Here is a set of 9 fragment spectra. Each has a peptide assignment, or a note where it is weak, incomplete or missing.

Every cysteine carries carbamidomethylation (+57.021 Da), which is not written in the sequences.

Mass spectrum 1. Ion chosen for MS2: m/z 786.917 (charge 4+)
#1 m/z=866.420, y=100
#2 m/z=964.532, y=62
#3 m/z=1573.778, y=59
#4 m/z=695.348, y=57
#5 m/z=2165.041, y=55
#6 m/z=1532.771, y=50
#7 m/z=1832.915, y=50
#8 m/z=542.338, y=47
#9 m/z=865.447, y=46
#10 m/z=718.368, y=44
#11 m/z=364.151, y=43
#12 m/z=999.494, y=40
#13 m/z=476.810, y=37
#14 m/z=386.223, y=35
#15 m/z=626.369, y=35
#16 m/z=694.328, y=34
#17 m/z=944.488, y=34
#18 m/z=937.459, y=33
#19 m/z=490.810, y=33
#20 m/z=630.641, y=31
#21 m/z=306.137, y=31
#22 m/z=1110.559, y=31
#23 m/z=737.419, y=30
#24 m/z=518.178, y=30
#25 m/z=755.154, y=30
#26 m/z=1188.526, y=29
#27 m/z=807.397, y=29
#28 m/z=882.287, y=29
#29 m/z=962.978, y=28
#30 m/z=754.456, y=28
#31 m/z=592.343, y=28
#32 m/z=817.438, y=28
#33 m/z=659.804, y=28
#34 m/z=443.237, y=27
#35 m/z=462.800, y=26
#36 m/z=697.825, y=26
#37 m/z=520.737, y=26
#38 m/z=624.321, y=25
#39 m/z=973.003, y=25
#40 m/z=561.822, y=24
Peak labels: y5 = 624.321, y6 +A = 695.348, y8 +LG = 865.447, y9 +V = 964.532, y14 = 1532.771, y18 = 1832.915, y21 +ATC = 2165.041, b9++ = 490.810, b19++ = 973.003, b24+++ = 817.438
Putative IDs:
* KVDLSKPLVATCGSGVTACHVVLGAFLCGK (prob. 90%)

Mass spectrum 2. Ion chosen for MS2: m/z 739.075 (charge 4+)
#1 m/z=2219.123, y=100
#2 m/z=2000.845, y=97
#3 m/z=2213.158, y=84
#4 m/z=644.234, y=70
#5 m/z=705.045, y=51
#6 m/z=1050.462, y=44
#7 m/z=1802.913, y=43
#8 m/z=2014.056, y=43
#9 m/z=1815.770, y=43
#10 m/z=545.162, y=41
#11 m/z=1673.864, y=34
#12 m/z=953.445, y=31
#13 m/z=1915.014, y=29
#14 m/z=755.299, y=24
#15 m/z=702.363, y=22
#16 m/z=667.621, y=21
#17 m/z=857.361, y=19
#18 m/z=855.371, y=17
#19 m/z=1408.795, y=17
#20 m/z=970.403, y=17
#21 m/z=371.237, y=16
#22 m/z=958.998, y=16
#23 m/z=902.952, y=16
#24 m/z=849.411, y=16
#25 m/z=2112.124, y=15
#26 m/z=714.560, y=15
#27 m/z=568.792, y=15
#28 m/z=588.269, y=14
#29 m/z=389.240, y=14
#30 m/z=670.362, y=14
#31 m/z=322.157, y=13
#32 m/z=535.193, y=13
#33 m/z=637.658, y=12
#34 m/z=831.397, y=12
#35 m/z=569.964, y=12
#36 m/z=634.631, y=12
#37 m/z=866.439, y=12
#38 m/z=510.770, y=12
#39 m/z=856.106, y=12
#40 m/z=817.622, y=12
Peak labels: y15 = 2000.845, y15+++ = 667.621, y16++ +V = 1050.462, b6 = 644.234, b9 +PLV = 953.445, internal-CSHC = 545.162
Putative IDs:
* VPGDDCPLVWGQCSHCFHMHCILK (prob. 60%)

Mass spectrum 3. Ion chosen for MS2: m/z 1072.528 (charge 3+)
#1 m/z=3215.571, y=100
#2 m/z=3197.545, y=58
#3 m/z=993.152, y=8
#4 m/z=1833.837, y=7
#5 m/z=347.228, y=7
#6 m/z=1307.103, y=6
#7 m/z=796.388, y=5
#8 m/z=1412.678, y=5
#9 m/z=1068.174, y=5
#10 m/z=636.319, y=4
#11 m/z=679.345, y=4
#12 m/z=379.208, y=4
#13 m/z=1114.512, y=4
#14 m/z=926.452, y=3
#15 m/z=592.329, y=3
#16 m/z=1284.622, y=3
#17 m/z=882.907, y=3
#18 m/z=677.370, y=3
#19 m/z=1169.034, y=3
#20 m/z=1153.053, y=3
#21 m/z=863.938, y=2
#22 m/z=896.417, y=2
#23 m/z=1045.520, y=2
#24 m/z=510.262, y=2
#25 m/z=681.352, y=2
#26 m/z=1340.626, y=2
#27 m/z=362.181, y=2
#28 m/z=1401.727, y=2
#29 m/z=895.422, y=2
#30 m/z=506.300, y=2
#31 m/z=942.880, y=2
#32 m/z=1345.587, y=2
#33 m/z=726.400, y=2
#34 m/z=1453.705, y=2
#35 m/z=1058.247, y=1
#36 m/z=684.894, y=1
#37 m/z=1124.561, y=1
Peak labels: y3 +SLK = 347.228, y8 = 895.422, y10 +TQ = 1124.561, y12 +DT = 1340.626, y13 +L = 1453.705, b3 +QLH = 379.208, b5 +EQ = 636.319, b3-NH3 = 362.181, prec = 3215.571
Putative IDs:
* QLHEQAMQFGQLLTHLDTTQQMMASSLK (prob. 90%)

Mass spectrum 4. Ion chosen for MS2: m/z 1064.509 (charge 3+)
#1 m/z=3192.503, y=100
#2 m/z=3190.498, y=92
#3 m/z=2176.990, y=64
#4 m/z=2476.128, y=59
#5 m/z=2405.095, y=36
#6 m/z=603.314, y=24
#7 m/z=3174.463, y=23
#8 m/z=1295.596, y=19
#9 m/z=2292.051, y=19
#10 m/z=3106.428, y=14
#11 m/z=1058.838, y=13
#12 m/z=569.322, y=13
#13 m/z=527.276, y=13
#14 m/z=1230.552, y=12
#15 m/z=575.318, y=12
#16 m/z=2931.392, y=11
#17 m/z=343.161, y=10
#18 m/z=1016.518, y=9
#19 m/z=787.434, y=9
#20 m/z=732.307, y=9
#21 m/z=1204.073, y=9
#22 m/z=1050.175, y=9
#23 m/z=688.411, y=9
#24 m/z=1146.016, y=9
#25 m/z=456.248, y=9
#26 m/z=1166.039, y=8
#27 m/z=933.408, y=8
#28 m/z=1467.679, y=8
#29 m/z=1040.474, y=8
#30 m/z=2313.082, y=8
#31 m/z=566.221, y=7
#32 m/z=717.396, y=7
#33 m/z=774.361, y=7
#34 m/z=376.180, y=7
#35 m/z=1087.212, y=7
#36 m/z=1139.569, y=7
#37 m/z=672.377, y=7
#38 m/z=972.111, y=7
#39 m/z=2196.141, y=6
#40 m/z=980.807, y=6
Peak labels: y15++ = 933.408, y17++ +TL = 1040.474, y18 +P = 2176.990, y19++ +N = 1146.016, y20 +N = 2405.095, y21 +A = 2476.128, y26 = 2931.392, b3 +FLD = 376.180, b6 +GGL = 603.314, b8 +LA = 787.434, a6 = 575.318, prec-NH3+++ = 1058.838, internal-LDGG = 343.161
Putative IDs:
* FLDGGLLANNPTLDAMTEIHEYNQDMIR (prob. 90%)

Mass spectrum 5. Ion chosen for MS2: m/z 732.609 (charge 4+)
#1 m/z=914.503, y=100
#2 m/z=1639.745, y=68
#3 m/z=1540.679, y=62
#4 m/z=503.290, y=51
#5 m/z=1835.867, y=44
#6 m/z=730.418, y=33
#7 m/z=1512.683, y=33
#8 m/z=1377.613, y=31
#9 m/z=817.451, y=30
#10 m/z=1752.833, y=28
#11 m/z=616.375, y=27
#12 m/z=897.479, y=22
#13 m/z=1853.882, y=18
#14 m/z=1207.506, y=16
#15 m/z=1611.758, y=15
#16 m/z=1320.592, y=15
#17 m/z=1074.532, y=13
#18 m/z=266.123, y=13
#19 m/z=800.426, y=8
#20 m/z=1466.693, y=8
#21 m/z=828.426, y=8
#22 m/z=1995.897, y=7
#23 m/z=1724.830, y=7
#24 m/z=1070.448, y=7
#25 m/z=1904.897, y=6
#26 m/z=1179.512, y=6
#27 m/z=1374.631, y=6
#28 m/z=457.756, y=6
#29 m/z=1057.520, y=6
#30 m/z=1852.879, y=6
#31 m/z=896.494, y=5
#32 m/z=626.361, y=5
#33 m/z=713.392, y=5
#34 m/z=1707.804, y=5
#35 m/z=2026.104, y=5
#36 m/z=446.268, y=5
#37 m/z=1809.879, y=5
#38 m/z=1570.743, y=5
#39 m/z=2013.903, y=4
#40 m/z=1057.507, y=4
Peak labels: y4 = 446.268, y5 +G = 503.290, y6 +L = 616.375, y7 +N = 730.418, y8 +S = 817.451, y9 +P = 914.503, y9++ = 457.756, y10 +C = 1074.532, b3 +AGH = 266.123, b9 = 1070.448, b10 +H = 1207.506, b11 +L = 1320.592, b12 +G = 1377.613, b13 +Y = 1540.679, b14 +V = 1639.745, b15 +L = 1752.833, b16 +T = 1853.882, b17 +C = 2013.903, y7-NH3 = 713.392, y8-NH3 = 800.426, y9-H2O = 896.494, y9-NH3 = 897.479, y10-NH3 = 1057.507, b16-H2O = 1835.867, b17-H2O = 1995.897, a10 = 1179.512, a13 = 1512.683, a14 = 1611.758, a15 = 1724.830
Putative IDs:
* AGHPFMWNEHLGYVLTCPSNLGTGLR (prob. 99%)

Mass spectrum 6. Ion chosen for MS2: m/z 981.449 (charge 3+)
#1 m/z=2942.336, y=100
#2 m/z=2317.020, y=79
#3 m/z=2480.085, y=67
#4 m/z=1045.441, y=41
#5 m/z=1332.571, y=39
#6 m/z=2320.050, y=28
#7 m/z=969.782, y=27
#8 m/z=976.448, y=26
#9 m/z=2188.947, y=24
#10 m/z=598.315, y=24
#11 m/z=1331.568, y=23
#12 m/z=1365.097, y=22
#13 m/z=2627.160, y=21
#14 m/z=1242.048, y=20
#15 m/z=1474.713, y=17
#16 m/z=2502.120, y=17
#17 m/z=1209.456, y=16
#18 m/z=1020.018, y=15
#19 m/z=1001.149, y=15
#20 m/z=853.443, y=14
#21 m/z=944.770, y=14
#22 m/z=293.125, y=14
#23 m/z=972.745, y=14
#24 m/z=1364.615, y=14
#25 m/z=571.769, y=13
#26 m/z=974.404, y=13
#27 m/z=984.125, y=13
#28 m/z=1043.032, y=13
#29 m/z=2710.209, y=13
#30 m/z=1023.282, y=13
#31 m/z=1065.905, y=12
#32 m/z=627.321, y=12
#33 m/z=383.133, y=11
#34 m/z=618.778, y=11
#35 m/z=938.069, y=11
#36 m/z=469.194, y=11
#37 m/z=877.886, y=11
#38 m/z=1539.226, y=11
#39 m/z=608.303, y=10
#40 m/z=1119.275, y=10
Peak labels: y12 = 1331.568, y18++ = 1045.441, y19 +V = 2188.947, y20 +Q = 2317.020, y21 +Y = 2480.085, y22 +F = 2627.160, y23++ +T = 1364.615, b7 = 853.443, y23-H2O = 2710.209, b5-H2O = 608.303, prec = 2942.336
Putative IDs:
* ITTFYQVYEDHITPSNDEETTEGPR (prob. 90%)

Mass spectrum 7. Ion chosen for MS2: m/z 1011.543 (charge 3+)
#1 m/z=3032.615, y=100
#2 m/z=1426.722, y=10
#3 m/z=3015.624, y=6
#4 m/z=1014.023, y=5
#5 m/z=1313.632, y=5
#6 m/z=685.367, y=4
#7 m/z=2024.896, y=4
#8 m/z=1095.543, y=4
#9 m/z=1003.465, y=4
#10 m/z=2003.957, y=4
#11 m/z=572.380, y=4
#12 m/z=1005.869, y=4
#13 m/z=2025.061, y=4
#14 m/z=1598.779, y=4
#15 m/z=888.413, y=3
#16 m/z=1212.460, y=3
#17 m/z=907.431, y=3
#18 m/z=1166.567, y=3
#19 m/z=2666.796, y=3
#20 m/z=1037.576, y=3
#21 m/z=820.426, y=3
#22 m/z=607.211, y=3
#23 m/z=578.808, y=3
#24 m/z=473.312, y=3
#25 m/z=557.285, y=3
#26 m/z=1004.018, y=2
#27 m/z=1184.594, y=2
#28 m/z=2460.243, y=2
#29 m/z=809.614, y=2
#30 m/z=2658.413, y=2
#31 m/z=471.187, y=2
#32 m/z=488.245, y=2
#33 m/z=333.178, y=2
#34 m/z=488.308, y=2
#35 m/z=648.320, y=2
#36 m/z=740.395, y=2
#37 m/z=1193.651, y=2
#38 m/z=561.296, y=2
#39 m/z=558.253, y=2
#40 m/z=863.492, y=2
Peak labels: y5 = 473.312, y6 +V = 572.380, y10 = 1037.576, y12 +GV = 1193.651, b11++ = 557.285, b12 +A = 1184.594, b13 +E = 1313.632, b14 +L = 1426.722, b16 +AT = 1598.779, b11-H2O = 1095.543, b12-H2O = 1166.567, b13-H2O++ = 648.320, prec-NH3+++ = 1005.869, prec = 3032.615
Putative IDs:
* RLEVADGGLDSAELATQLGVEHQAVVGAVK (prob. 90%)

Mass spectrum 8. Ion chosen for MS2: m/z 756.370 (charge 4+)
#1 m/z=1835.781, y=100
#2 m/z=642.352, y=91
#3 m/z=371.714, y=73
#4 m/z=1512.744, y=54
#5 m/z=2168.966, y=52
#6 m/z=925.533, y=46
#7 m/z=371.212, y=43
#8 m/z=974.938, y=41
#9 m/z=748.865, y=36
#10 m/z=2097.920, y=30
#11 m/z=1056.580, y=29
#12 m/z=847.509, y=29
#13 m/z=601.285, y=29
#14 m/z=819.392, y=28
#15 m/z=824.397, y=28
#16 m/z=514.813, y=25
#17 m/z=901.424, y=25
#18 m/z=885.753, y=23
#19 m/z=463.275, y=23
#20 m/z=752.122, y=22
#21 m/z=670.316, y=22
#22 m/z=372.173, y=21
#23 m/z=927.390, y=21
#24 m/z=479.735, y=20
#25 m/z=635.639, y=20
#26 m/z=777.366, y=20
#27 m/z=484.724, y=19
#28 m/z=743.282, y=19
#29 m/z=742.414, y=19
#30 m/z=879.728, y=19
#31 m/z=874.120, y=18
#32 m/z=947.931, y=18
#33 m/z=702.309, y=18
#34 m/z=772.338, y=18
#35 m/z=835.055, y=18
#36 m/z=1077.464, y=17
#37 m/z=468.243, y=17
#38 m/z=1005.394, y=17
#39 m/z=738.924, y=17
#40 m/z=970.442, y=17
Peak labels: y6 = 642.352, y7++ +V = 371.212, y9 +AL = 925.533, y9++ = 463.275, y10 +M = 1056.580, b15++ = 927.390, b17 +IM = 2097.920, b18 +A = 2168.966, b15-H2O = 1835.781, b16-H2O++ = 974.938, prec-NH3++++ = 752.122
Putative IDs:
* CNEVKEEDLFHSYTTIMALVHLGTSK (prob. 60%)

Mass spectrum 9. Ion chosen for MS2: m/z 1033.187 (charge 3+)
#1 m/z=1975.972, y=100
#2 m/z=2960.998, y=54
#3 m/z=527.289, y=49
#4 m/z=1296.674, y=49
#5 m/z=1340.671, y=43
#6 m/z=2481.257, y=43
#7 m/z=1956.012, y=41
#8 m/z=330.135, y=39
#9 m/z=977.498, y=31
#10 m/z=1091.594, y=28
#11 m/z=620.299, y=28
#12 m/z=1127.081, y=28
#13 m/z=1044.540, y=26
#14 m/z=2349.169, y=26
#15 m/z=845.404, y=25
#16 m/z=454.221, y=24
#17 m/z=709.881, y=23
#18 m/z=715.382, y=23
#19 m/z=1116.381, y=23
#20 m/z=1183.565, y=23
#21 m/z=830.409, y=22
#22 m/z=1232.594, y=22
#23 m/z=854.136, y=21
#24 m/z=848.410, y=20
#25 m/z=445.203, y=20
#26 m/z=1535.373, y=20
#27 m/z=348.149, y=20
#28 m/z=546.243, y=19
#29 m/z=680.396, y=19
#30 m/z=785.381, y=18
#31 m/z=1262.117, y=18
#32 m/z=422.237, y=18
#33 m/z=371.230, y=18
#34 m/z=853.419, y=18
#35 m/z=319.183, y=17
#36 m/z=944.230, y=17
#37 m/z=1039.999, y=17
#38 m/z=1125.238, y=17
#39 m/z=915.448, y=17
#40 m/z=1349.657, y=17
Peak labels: y5 = 527.289, y19++ = 1044.540, y21++ +DY = 1183.565, y23++ +LL = 1296.674, b3 +EFA = 348.149, y21-NH3 = 2349.169
Putative IDs:
* EFAASLLDYIGSQAQYLHTFMAITHAAK (prob. 60%)

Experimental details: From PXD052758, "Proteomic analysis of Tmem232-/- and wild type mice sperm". Species: Mus musculus. Digestion protease: trypsin. Run on timsTOF Pro. The software merged each recognised isotope cluster into one peak at charge 1.